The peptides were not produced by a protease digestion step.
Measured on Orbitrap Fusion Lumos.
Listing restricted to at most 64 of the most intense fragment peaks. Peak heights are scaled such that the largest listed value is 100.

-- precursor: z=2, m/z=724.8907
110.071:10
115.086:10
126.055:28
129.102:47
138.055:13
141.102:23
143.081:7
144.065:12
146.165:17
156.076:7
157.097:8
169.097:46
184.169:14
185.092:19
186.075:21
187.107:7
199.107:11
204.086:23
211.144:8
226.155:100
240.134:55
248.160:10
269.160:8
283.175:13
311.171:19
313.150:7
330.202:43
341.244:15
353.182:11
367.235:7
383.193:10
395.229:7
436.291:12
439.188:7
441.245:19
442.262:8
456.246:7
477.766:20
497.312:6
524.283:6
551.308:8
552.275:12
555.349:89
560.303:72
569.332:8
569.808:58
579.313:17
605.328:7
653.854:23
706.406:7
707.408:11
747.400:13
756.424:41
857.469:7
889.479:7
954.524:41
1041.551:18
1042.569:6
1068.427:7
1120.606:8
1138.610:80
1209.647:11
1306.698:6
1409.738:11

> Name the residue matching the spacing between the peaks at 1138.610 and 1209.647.
Difference 71.037, in line with alanine (A) (residue mass 71.037).

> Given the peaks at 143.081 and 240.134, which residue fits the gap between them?
The peaks are 97.053 apart, matching proline (P) with residue mass 97.053.

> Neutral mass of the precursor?
First m/z − 1.00728, then × 2: 1447.767 Da.

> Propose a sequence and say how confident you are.
  AAPAPSPTPVPSQKT: 99%

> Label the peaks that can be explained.
y2 = 248.160 | y5 = 560.303 | y7 = 756.424 | y8 = 857.469 | y9 = 954.524 | y9++ = 477.766 | y10 = 1041.551 | y11 = 1138.610 | y11++ = 569.808 | y12 = 1209.647 | y12++ = 605.328 | y13 = 1306.698 | y13++ = 653.854 | b2 = 143.081 | b3 = 240.134 | b4 = 311.171 | b10 = 889.479 | y11-H2O = 1120.606 | a2 = 115.086 | a4 = 283.175 | internal PSQ = 313.150 | internal PAPS = 353.182 | internal PSPT = 383.193 | internal PTPV = 395.229 | internal PSQK = 441.245 | internal PSPTPV = 579.313